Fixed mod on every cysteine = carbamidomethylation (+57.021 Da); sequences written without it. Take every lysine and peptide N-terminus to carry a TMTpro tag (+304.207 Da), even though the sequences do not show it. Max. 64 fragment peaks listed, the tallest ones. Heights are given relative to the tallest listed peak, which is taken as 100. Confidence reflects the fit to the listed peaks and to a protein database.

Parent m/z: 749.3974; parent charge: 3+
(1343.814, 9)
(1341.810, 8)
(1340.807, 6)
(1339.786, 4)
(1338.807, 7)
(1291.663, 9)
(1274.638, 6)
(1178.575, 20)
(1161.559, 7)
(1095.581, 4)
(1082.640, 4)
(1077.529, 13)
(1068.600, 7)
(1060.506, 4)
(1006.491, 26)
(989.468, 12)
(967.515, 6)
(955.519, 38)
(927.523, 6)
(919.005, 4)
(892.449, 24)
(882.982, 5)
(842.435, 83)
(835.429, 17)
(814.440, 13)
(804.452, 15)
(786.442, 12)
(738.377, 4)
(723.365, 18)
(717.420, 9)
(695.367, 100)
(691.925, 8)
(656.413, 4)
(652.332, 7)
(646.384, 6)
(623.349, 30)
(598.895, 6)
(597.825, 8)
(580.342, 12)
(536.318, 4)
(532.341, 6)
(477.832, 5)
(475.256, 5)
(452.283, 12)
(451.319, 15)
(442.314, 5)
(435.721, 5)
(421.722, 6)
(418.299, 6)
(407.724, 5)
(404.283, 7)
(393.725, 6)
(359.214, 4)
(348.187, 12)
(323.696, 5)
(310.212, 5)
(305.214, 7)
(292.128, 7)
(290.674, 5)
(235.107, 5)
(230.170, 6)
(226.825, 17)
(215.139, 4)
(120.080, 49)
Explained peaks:
536.318 → y4
623.349 → y5
738.377 → y6
835.429 → y7
892.449 → y8
1006.491 → y9
1077.529 → y10
1178.575 → y11
1291.663 → y12
452.283 → b1
580.342 → b2
695.367 → b3
842.435 → b4
955.519 → b5
1068.600 → b6
989.468 → y9-NH3
1060.506 → y10-NH3
1161.559 → y11-NH3
1274.638 → y12-NH3
814.440 → a4
927.523 → a5
215.139 → internal LT
120.080 → immonium F
305.214 → whole tag
Possible sequences:
- FQDFILTANGPDSTFIR | very high, 99%
Molecular formula: C97[13C]7H157N23[15N]2O30; Calculated mass: 2245.1704 Da; Share of listed intensity explained: 64%; Cleavages seen: 13 of 16; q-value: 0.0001; Organism: Bdellovibrio bacteriovorus; Observed mass: 2245.170 Da; Order not shown by the fragments: T14-R17

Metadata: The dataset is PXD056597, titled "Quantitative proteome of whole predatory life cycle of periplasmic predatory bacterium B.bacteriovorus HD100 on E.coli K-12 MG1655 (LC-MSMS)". The sample is from Bdellovibrio bacteriovorus HD100. Digestion was done with trypsin. Data were collected on Orbitrap Fusion Lumos.